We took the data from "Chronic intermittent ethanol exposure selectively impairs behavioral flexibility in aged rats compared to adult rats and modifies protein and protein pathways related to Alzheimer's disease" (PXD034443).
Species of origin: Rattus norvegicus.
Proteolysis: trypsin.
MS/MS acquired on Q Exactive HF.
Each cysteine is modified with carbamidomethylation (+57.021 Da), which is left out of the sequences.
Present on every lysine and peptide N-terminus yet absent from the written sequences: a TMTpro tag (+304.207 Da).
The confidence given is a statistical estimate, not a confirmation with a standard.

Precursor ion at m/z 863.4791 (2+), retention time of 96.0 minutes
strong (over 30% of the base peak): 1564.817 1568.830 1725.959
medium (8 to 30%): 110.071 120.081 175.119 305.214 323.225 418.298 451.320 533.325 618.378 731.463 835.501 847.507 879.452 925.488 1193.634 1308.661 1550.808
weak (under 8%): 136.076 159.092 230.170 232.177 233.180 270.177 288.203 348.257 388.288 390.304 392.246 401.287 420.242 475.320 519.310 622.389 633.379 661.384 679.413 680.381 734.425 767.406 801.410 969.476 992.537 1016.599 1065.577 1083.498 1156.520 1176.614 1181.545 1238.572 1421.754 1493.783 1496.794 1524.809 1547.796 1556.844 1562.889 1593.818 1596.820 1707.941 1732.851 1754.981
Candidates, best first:
1) LDQW[Dioxidation]LTTMLLR, probability 0.90
Monoisotopic mass: 1724.9456 Da | Precursor mass error: -1.1 ppm | Share of listed intensity explained: 43% | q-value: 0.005 | Order not shown by the fragments: T7-M8
Fragment matches: 159.09: immonium W | 175.12: y(1) | 288.20: y(2) | 305.21: whole tag | 390.30: a(1) | 401.29: y(3) | 418.30: b(1) | 533.33: b(2) | 633.38: y(5) | 661.38: b(3) | 734.43: y(6) | 847.51: y(7) | 879.45: b(4) | 992.54: b(5) | 1065.58: y(8) | 1176.61: b(7)-18 | 1193.63: y(9) | 1308.66: y(10) | 1725.96: precursor